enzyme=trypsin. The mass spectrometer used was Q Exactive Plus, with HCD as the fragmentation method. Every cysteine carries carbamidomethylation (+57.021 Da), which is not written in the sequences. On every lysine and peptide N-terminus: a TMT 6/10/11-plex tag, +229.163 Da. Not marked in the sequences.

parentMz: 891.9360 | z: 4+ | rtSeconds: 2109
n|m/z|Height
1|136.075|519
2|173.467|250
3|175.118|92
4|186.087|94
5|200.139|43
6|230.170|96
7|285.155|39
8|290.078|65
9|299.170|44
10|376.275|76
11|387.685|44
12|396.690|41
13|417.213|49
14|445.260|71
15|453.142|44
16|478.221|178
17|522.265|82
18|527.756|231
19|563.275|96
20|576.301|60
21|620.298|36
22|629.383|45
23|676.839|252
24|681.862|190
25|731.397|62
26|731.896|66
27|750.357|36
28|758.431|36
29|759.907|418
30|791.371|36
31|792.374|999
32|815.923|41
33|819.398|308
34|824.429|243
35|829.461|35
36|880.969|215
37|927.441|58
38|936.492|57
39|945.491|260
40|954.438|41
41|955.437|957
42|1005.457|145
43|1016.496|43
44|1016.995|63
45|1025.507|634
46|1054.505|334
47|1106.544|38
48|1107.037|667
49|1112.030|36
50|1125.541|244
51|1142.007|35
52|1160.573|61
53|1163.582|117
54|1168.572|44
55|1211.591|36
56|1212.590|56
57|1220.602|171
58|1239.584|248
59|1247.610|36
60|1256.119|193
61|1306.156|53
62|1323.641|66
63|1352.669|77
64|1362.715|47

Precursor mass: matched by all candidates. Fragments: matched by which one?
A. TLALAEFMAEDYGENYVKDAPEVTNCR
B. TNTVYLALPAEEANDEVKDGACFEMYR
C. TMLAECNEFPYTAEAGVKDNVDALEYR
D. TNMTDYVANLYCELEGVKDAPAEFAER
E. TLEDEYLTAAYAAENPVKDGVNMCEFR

Candidate D. The counts of b and y ions that match are 1 for A, 2 for B, 1 for C, 24 for D and 1 for E.

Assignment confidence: secure
Annotated peaks: 175.118 y1 | 522.265 y4 | 819.398 y7 | 1005.457 y9 | 1362.715 y10 | 681.862 y10++ | 731.397 y11++ | 759.907 y12++ | 824.429 y13++ | 880.969 y14++ | 945.491 y15++ | 1025.507 y16++ | 1107.037 y17++ | 1163.582 y18++ | 1220.602 y19++ | 1256.119 y20++ | 445.260 b2 | 576.301 b3 | 792.374 b5 | 955.437 b6 | 1054.505 b7 | 1125.541 b8 | 1239.584 b9 | 1352.669 b10 | 815.923 y13-NH3++ | 936.492 y15-H2O++ | 1016.496 y16-H2O++ | 1016.995 y16-NH3++ | 1211.591 y19-H2O++ | 1247.610 y20-NH3++ | 927.441 a6 | 186.087 AN internal | 285.155 VAN internal | 290.078 CE internal | 299.170 ANL internal | 453.142 YCE internal | 629.383 GVKD internal | 136.075 Imm-Y | 230.170 intact tag | 731.896 y11++ isotope